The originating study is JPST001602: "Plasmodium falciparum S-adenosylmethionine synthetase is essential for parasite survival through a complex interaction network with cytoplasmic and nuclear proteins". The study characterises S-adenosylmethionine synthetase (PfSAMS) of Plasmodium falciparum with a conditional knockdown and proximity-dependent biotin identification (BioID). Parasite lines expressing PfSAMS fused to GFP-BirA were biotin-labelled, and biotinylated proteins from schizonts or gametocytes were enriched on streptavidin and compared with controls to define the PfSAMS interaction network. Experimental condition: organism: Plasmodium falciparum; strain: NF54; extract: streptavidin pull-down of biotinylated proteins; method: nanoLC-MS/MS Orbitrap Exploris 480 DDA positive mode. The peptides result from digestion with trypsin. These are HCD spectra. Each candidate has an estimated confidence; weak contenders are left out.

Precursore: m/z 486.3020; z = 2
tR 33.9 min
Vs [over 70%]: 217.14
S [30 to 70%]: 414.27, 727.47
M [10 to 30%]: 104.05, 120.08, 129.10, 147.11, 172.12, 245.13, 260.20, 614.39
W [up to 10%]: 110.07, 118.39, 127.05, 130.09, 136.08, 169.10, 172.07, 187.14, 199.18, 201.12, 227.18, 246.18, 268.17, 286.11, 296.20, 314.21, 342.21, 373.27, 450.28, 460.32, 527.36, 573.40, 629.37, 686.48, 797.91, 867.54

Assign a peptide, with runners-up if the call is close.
{"MILSIPAVK": "very strong, 99%"}

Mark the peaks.
| m/z | ion |
|---|---|
| 104.05 | immonium M |
| 129.10 | y1-H2O |
| 130.09 | y1-NH3 |
| 147.11 | y1 |
| 169.10 | internal-PA |
| 199.18 | internal-IL-CO |
| 201.12 | internal-LS |
| 217.14 | a2 |
| 227.18 | internal-IL |
| 245.13 | b2 |
| 246.18 | y2 |
| 268.17 | internal-PAV |
| 296.20 | internal-ILS-H2O |
| 314.21 | internal-ILS |
| 414.27 | y4 |
| 527.36 | y5 |
| 614.39 | y6 |
| 727.47 | y7 |

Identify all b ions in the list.
b2.